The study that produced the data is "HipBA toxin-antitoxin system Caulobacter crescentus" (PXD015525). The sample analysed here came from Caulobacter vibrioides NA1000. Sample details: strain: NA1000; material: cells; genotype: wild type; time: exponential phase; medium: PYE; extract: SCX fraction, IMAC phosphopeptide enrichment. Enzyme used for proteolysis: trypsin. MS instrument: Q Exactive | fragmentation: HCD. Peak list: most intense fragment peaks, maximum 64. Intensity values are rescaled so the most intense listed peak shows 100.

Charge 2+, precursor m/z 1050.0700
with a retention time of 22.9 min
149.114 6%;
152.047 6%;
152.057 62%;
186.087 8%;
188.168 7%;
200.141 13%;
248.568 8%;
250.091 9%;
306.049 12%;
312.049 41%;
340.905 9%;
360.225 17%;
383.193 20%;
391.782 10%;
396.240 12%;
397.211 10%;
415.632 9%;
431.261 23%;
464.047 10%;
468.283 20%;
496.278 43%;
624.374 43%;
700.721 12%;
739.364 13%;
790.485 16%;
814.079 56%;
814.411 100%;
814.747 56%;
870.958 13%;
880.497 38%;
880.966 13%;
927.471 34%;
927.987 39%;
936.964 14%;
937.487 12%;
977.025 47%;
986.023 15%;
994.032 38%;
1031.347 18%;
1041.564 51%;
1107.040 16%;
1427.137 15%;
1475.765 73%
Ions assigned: 360.225 = y3 | 431.261 = y4 | 790.485 = y7 | 1475.765 = y13 | 880.497 = y16^2 | 397.211 = b4 | 496.278 = b5 | 624.374 = b6 | 927.471 = b17^2 | 977.025 = b18^2 | 468.283 = a5 | 1041.564 = precursor-NH3^2 | 383.193 = int. PEGV
Call: LPEGVKPAMDRDFVIANVK, 0.99
Modifications: none
Elemental formula: C94H155N25O27S
Monoisotopic mass: 2098.1245 Da
Precursor error: +0.5 ppm
Intensity explained: 40%
Bond coverage: 9 of 18
Protein match: Large ribosomal subunit protein bL25 (rplY, B8GZU9)
Residues: 165-183
Precursor neutral mass: 2098.125 Da